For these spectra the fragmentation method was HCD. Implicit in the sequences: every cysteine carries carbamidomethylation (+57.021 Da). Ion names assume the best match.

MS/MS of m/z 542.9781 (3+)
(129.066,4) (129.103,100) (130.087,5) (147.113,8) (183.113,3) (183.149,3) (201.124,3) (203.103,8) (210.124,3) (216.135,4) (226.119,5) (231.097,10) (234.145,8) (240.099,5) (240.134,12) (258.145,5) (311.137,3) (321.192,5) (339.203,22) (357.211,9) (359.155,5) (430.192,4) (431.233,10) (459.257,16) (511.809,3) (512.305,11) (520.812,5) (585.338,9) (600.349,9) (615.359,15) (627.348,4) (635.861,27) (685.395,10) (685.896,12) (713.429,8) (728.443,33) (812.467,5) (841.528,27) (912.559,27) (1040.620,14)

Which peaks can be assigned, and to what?
129.10 -> y1-H2O, 728.44 -> y6, 841.53 -> y7, 635.86 -> y11^2, 912.56 -> y8, 339.20 -> b3-H2O, 459.26 -> y4, 615.36 -> y5, 1040.62 -> y9, 240.13 -> b2-H2O, 685.90 -> y12^2 13C, 512.31 -> y9-NH3^2, 231.10 -> TE internal, 685.40 -> y12^2, 357.21 -> b3, 585.34 -> y10^2, 147.11 -> y1, 234.15 -> y2, 203.10 -> TE-CO internal, 226.12 -> PQ internal, 130.09 -> y1-NH3, 520.81 -> y9^2, 258.15 -> b2, 359.16 -> TEQ internal, 627.35 -> y11-NH3^2, 216.14 -> y2-H2O, 430.19 -> TEQA internal, 511.81 -> y9-H2O^2, 201.12 -> VT internal, 183.11 -> VT-H2O internal

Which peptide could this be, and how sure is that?
#1 [Acetyl]-SKVTEQALLRPQSK | 0.99

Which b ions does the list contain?
b2 and b3.

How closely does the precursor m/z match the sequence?
The calculated m/z equals 542.9773; accordingly, the error equals +1.5 ppm.

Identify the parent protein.
Pleckstrin homology domain-containing family A member 1 (PLEKHA1, Q9HB21), residues 368 to 381.

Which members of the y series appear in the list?
y1, y2, y4, y5, y6, y7, y8, y9, y10, y11 and y12.